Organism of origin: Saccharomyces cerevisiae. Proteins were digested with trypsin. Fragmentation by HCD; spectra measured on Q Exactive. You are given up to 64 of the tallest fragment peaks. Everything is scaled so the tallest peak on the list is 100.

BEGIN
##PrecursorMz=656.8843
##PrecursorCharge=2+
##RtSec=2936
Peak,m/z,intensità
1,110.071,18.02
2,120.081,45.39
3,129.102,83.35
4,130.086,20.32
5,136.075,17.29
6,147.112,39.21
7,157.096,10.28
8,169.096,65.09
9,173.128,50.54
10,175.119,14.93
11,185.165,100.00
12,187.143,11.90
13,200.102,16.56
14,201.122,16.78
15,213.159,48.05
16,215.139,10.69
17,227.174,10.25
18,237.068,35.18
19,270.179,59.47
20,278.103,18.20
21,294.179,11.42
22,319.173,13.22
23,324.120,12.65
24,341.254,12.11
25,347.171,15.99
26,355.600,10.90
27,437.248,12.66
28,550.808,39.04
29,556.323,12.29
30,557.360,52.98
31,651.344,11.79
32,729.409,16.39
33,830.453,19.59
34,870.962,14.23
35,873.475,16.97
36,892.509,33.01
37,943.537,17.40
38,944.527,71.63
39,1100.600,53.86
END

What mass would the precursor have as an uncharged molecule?
1311.754 Da [(m/z − 1.00728) × 2].

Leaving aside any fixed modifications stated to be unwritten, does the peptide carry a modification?
No, there is none to report.

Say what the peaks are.
immonium H 110.07, immonium F 120.08, y1-H2O 129.10, y1-NH3 130.09, y1 147.11, int. GV 157.10, a2 185.17, b2 213.16, b3 270.18, y2 294.18, y7 2+ 437.25, y10 2+ 550.81, y7 873.48, y8 944.53, y10 1100.60

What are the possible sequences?
VLGVATHLDLFK [99%]

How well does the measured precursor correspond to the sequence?
Using the theoretical m/z of 656.8848, one obtains an error of -0.8 ppm.

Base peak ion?
The signal at m/z 185.165 corresponds to a2, namely the first 2 residues (VL), charge 1+, minus CO.

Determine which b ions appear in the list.
b2 and b3.